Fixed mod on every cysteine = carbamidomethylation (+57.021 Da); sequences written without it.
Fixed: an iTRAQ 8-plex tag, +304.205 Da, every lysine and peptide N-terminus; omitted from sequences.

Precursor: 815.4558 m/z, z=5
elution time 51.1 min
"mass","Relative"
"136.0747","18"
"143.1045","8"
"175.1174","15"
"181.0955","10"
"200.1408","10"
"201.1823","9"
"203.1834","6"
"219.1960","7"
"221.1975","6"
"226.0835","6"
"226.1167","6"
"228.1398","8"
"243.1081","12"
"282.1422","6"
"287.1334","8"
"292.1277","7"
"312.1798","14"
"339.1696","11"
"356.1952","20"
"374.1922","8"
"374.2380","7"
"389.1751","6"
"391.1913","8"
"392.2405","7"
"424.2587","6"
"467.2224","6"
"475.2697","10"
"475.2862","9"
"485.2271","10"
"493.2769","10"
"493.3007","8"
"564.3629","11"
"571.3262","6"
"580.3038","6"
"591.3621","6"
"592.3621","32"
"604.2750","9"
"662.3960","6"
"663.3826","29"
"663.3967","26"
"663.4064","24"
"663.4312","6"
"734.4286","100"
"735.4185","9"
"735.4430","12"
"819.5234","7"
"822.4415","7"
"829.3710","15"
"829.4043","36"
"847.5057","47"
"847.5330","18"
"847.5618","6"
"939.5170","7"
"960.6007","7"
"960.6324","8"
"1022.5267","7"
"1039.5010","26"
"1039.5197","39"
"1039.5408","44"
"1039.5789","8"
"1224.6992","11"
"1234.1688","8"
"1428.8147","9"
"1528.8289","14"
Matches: {"STVAALLQNLYQPTTGQLLLDGKPLPQYEHR": "secure"}
PTMs: only the fixed ones; Elemental formula: C170[13C]14H298N48[15N]2O53; Calculated mass: 4072.2571 Da; Precursor error: -3.5 ppm; Matched intensity: 51%; Backbone bonds with an ion: 15 of 30; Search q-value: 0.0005; From protein: Antigen peptide transporter 1 (TAP1, M3WC96); Protein positions: 545-575; Organism: Felis catus
Peak annotations: 734.4286 [b_5], 847.5057 [b_6], 1039.5408 [y_8], 829.4043 [y_6], 592.3621 [b_3], 663.3967 [b_4], 136.0747 [imm. Y], 175.1174 [y_1], 312.1798 [y_2], 1528.8289 [y_10], 243.1081 [int QN], 564.3629 [a_3], 604.2750 [y_4], 475.2862 [b_2-18], 287.1334 [int TGQ], 493.3007 [b_2], 1234.1688 [y_19^2], 822.4415 [y_11^2], 819.5234 [a_6], 392.2405 [b_1], 960.6007 [b_7], 292.1277 [int YQ], 226.1167 [int QP]

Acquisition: Sample origin: Felis catus. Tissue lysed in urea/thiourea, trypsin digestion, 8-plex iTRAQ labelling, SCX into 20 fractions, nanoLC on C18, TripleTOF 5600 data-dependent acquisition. Sample conditions: time: 7 days post-infection. The digest was prepared with trypsin. For these measurements the instrument was TripleTOF 5600.